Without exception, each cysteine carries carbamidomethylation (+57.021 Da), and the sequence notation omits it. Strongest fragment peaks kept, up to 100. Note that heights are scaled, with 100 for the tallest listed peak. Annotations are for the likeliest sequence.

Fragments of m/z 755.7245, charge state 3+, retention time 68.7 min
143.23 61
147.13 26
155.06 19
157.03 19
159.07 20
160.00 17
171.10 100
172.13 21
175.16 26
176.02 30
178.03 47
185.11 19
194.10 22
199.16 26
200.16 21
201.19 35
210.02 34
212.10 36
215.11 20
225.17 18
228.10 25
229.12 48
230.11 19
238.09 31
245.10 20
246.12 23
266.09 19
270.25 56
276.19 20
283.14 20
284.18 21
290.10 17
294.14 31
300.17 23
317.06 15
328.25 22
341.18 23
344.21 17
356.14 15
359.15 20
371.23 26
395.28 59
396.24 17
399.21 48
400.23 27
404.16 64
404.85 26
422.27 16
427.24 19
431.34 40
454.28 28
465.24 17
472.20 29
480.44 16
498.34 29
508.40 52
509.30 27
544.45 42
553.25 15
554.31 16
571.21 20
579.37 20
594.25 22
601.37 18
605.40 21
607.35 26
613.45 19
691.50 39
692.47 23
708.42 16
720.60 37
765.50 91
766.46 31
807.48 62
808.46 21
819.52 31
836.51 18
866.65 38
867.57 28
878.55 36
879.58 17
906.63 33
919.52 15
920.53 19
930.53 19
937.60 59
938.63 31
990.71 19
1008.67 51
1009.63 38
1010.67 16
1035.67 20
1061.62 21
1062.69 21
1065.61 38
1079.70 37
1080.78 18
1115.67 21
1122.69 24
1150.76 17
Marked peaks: [(147.13, "y1+"), (294.14, "y2+"), (395.28, "y3+"), (508.40, "y4+"), (607.35, "y5+"), (708.42, "y6+"), (765.50, "y7+"), (866.65, "y8+"), (937.60, "y9+"), (1008.67, "y10+"), (1079.70, "y11+"), (1150.76, "y12+"), (171.10, "b2+"), (270.25, "b3+"), (399.21, "b4+"), (498.34, "b5+"), (613.45, "b6+"), (1115.67, "b11+"), (276.19, "y2-H2O+"), (920.53, "y9-NH3+"), (143.23, "a2+"), (691.50, "b15-H2O++ or y6-NH3+"), (396.24, "y3+ iso1"), (766.46, "y7+ iso1"), (938.63, "y9+ iso1"), (1009.63, "y10+ iso1"), (1080.78, "y11+ iso1")]
Peptide: AVVEVDESGTQAAAATGTVITFK
How sure: 99%
Lower-ranked matches: none close
Calculated mass: 2264.1536 Da | Bonds covered: 17 of 22 | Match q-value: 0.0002 | Stretches of unproven order: A1-V2, E7-Q11

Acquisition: Proteolytic enzyme: trypsin. The experiment used HCD for fragmentation. Fragment masses are of low resolution, good to about 0.5 m/z.